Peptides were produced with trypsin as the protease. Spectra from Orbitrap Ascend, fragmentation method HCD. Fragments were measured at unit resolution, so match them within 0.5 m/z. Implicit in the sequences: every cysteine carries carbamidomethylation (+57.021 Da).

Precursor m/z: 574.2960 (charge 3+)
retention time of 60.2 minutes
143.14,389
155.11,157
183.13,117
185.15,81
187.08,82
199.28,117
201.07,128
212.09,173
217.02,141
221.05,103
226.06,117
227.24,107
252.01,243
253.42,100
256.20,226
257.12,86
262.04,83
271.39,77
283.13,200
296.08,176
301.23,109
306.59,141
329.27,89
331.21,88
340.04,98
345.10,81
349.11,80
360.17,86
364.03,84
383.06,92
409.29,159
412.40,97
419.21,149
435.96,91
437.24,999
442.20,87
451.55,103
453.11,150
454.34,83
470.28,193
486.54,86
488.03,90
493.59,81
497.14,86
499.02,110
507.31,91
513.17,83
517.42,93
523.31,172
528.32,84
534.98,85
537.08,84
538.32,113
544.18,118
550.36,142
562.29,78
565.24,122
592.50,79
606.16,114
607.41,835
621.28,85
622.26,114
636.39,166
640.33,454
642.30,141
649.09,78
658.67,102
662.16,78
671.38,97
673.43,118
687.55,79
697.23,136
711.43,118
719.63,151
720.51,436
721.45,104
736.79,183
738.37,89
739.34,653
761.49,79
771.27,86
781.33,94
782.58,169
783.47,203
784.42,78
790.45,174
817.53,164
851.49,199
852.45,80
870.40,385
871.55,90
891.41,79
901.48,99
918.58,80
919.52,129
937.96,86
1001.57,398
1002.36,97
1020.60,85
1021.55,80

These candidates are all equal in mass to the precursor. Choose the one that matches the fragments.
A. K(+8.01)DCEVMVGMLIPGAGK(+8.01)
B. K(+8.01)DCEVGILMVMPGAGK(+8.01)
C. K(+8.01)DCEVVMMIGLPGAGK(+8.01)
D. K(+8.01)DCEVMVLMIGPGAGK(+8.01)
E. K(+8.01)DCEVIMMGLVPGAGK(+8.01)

Candidate C.

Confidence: 99%
Peak identities: {"155.11": "y1", "212.09": "y2", "271.39": "b4++", "283.13": "y3", "419.21": "y5-H2O", "437.24": "y5", "550.36": "y6", "607.41": "y7", "622.26": "b5-H2O", "640.33": "b5", "720.51": "y8", "721.45": "y8 M+1", "739.34": "b6", "851.49": "y9", "852.45": "y9 M+1", "870.40": "b7", "871.55": "b7 M+1", "1001.57": "b8"}